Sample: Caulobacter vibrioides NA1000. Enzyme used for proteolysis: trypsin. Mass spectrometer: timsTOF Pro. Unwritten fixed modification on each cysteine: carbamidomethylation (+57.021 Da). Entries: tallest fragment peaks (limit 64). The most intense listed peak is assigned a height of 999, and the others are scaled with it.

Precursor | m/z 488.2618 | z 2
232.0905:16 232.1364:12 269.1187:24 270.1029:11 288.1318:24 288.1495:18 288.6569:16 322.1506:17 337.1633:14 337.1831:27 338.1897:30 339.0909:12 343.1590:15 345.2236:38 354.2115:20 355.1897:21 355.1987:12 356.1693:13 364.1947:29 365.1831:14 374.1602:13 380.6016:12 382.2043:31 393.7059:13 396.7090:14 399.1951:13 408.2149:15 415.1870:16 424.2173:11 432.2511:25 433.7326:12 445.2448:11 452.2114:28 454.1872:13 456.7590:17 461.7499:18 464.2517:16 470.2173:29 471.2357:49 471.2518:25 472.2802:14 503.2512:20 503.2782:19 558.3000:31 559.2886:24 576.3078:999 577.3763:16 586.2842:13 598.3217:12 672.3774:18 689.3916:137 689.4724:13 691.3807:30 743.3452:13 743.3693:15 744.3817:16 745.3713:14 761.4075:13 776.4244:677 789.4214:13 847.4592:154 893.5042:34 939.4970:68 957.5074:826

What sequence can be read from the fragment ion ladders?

Since the precursor at m/z 488.2618 has charge 2+, its neutral mass is 974.509 Da.

y ladder, starting at 19.018 for water plus a proton, read from the C-terminus:
y2 232.1364: +213.1186 = a mass that would fit G + R, or N + V
y3 345.2236: +113.0872 = L/I
y4 432.2511: +87.0275 = S
y6 576.3078: +144.0567 = a mass that would fit G + S
y7 689.3916: +113.0838 = L/I
y8 776.4244: +87.0328 = S
y9 847.4592: +71.0348 = A
Intact peptide (MH+) less the final y ion: 128.06 = Q

Partial sequence: QASL[144.0567]SL[213.1186]. Mass does not tell L from I, so L stands for either.

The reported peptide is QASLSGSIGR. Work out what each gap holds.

- SG: calculated 144.053, observed 144.0567
- GR: calculated 213.123, observed 213.1186
The whole peptide comes to 974.515 Da, against 974.509 measured.

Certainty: confident
Identified fragments:
232.1364 → y2
345.2236 → y3
432.2511 → y4
576.3078 → y6
288.6569 → y6^2
689.3916 → y7
776.4244 → y8
847.4592 → y9
744.3817 → b8
558.3000 → y6-H2O
559.2886 → y6-NH3
382.2043 → b4-H2O
470.2173 → b5-NH3
232.0905 → internal SGS